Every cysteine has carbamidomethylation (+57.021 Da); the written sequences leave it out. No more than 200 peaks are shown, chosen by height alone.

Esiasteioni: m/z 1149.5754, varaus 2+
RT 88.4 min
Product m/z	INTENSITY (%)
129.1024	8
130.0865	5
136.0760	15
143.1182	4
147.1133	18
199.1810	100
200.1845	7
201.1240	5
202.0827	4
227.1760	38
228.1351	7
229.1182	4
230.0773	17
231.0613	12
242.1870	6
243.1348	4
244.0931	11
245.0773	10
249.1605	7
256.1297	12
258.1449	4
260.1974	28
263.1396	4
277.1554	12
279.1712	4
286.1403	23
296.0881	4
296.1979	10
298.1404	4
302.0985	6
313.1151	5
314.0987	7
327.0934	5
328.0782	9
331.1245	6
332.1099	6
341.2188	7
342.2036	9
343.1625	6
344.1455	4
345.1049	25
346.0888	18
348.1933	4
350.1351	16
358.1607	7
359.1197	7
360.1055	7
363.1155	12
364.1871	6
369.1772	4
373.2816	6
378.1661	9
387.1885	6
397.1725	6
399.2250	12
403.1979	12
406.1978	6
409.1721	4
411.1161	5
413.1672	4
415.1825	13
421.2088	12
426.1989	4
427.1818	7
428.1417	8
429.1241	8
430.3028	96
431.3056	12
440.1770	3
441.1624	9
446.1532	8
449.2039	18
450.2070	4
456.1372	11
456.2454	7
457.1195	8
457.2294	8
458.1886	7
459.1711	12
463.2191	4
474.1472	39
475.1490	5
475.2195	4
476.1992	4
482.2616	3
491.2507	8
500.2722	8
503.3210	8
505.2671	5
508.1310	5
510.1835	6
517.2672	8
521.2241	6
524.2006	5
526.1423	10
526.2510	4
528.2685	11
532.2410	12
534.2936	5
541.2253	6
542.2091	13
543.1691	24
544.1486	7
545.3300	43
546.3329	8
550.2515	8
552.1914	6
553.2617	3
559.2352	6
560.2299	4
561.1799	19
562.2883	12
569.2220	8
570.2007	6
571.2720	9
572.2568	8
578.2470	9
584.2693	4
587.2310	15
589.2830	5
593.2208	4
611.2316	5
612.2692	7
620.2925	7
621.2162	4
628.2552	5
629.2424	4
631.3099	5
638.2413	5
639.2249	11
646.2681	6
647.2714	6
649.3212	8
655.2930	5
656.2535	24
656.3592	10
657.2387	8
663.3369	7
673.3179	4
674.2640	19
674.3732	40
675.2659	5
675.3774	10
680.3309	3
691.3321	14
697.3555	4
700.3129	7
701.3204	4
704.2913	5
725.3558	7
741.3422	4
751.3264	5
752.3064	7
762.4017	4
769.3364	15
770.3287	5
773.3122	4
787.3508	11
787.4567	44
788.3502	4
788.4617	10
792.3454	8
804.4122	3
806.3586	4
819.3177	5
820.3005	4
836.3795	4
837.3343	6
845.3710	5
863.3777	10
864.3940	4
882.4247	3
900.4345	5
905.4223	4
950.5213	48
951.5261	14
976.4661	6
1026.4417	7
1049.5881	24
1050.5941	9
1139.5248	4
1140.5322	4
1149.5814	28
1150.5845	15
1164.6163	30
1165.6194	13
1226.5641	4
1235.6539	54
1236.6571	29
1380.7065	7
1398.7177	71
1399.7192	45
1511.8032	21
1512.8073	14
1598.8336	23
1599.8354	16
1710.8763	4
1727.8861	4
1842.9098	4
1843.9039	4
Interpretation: IIN[Deamidated]DDQSLYADVYLEDGLIK
Estimated confidence: leaning
Not ruled out: IINDDQ[Deamidated]SLYADVYLEDGLIK [doubtful]
The fragments leave the site open.
Source protein: Dihydropyrimidinase-related protein 1 (CRMP1, Q14194)
Neutral mass: 2297.136 Da
Annotation (top candidate): 129.1024 y1-H2O, 130.0865 y1-NH3, 136.0760 imm(Y), 147.1133 y1, 199.1810 a2, 200.1845 a2 isotope, 201.1240 internal SL, 227.1760 b2, 229.1182 internal IN[Deamidated], 231.0613 internal N[Deamidated]D, 242.1870 y2-H2O, 243.1348 internal LE, 244.0931 internal DQ, 245.0773 internal ED, 249.1605 internal LY-CO, 260.1974 y2, 263.1396 internal VY, 277.1554 internal LY, 286.1403 internal ADV, 302.0985 internal EDG, 313.1151 internal DQS-H2O, 331.1245 internal DQS, 342.2036 b3, 344.1455 internal IN[Deamidated]D, 346.0888 internal N[Deamidated]DD, 348.1933 internal LYA, 350.1351 internal YAD, 358.1607 internal LED, 359.1197 internal DDQ, 364.1871 internal SLY, 373.2816 y3, 378.1661 internal DVY, 399.2250 internal DGLI, 406.1978 internal YLE, 415.1825 internal LEDG, 430.3028 y4, 431.3056 y4 isotope, 446.1532 internal DDQS, 449.2039 internal YADV, 450.2070 internal YADV isotope, 457.2294 b4, 459.1711 internal IN[Deamidated]DD, 463.2191 internal LYAD, 474.1472 internal N[Deamidated]DDQ, 475.1490 internal N[Deamidated]DDQ isotope, 491.2507 internal DVYL, 505.2671 internal VYLE, 521.2241 internal YLED, 545.3300 y5, 546.3329 y5 isotope, 572.2568 b5, 656.3592 y6-H2O, 674.3732 y6, 675.3774 y6 isotope, 700.3129 b6, 701.3204 b6 isotope, 769.3364 b7-H2O, 770.3287 b7-NH3, 787.3508 b7, 787.4567 y7, 788.3502 b7 isotope, 788.4617 y7 isotope, 882.4247 b8-H2O, 900.4345 b8, 950.5213 y8, 951.5261 y8 isotope, 1049.5881 y9, 1050.5941 y9 isotope, 1149.5814 parent++, 1164.6163 y10, 1165.6194 y10 isotope, 1235.6539 y11, 1236.6571 y11 isotope, 1380.7065 y12-H2O, 1398.7177 y12, 1399.7192 y12 isotope, 1511.8032 y13, 1512.8073 y13 isotope, 1598.8336 y14, 1599.8354 y14 isotope

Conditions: Species sampled: Homo sapiens. Conditions of this sample: clinical group: histologically normal; time: fetal; material: brain; extract: basic reversed-phase peptide fractionation; method: basic reversed-phase fractionation, LTQ Orbitrap Elite; fraction: 04. Digested with trypsin. Fragmentation was carried out by HCD.